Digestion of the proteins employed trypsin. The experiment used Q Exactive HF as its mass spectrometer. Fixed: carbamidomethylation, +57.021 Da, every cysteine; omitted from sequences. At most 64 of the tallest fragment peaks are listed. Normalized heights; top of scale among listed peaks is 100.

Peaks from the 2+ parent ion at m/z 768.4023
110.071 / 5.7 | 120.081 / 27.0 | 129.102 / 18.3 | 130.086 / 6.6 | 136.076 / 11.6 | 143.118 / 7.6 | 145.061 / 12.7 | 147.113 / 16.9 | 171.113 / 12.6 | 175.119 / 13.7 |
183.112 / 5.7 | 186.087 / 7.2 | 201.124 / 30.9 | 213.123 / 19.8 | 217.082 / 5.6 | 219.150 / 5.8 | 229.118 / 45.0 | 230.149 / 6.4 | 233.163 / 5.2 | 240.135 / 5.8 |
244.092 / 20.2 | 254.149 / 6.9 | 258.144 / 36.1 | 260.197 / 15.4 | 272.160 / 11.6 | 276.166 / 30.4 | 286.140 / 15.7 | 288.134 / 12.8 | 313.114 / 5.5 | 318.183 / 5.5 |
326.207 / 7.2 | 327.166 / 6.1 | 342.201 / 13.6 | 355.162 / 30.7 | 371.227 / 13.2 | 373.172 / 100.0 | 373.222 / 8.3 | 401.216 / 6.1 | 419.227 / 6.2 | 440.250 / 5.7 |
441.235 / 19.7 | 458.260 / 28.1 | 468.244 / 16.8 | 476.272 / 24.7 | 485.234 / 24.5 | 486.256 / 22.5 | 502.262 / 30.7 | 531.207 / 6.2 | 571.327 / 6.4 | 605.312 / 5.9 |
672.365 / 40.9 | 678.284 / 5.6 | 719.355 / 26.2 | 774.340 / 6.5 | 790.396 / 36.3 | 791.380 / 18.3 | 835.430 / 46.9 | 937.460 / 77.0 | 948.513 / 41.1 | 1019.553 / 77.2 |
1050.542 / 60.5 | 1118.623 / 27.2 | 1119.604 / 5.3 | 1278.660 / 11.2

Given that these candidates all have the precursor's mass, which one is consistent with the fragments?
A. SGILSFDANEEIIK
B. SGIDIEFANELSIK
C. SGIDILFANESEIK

C fits best.

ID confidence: 99%
Annotated peaks:
| m/z | ion |
|---|---|
| 120.081 | immonium F |
| 129.102 | y(1)-H2O |
| 130.086 | y(1)-NH3 |
| 145.061 | b(2) |
| 147.113 | y(1) |
| 186.087 | int AN |
| 201.124 | int ID-CO |
| 217.082 | int ES |
| 229.118 | int ID |
| 230.149 | a(3) |
| 240.135 | b(3)-H2O |
| 244.092 | int NE |
| 258.144 | b(3) |
| 260.197 | y(2) |
| 286.140 | int GID |
| 342.201 | int IDI |
| 355.162 | b(4)-H2O |
| 371.227 | y(3)-H2O |
| 373.172 | b(4) |
| 458.260 | y(4)-H2O |
| 468.244 | b(5)-H2O |
| 476.272 | y(4) |
| 486.256 | b(5) |
| 605.312 | y(5) |
| 719.355 | y(6) |
| 790.396 | y(7) |
| 937.460 | y(8) |
| 1050.542 | y(9) |
| 1278.660 | y(11) |
Probably mixed in: LGTFVALYGIPETR (2+, m/z 768.93): b(2) 171.113, y(1) 175.119, b(3) 272.160, y(2) 276.166, b(4) 419.227, y(4) 502.262, y(6) 672.365, y(7) 835.430, y(8) 948.513, y(9) 1019.553, y(10) 1118.623